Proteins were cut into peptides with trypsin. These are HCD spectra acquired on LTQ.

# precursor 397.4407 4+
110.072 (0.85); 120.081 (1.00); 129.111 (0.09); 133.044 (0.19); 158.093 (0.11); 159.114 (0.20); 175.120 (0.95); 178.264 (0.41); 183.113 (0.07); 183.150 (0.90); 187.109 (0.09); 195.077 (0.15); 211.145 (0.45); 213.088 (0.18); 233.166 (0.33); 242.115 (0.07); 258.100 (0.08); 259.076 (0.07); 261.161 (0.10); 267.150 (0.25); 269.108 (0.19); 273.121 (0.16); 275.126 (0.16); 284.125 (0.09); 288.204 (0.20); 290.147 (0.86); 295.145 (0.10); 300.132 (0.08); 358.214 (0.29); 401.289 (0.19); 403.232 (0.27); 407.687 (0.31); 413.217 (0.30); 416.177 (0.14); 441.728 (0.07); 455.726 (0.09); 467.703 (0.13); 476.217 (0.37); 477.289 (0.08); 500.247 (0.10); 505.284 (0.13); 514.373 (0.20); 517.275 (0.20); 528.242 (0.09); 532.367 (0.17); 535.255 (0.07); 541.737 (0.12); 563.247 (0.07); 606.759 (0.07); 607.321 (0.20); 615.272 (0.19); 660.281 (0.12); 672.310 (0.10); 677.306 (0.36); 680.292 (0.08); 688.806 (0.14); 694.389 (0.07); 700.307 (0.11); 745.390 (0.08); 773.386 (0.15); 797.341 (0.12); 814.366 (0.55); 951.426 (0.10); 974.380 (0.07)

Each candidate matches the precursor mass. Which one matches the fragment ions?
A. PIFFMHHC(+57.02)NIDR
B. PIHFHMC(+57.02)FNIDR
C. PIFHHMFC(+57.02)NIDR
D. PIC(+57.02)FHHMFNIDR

Candidate A, PIFFMHHC(+57.02)NIDR.

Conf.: firm, 99%
Annotated peaks:
- 110.072: immonium H
- 120.081: immonium F
- 133.044: immonium C(cam)
- 158.093: y1-NH3
- 175.120: y1
- 183.150: a2
- 211.145: b2
- 233.166: internal-IF-CO
- 261.161: internal-IF
- 267.150: internal-FF-CO
- 269.108: internal-MH
- 273.121: y2-NH3
- 275.126: internal-HH
- 290.147: y2
- 295.145: internal-FF
- 358.214: b3
- 403.232: y3
- 407.687: y6++
- 416.177: internal-FMH
- 455.726: b7++
- 467.703: y7-NH3++
- 476.217: y7++
- 477.289: a4
- 500.247: y4-NH3
- 505.284: b4
- 517.275: y4
- 541.737: y8++
- 563.247: internal-FFMH
- 606.759: y9-NH3++
- 615.272: y9++
- 660.281: y5-NH3
- 677.306: y5
- 680.292: y10-NH3++
- 688.806: y10++
- 745.390: a6
- 773.386: b6
- 797.341: y6-NH3
- 814.366: y6
- 951.426: y7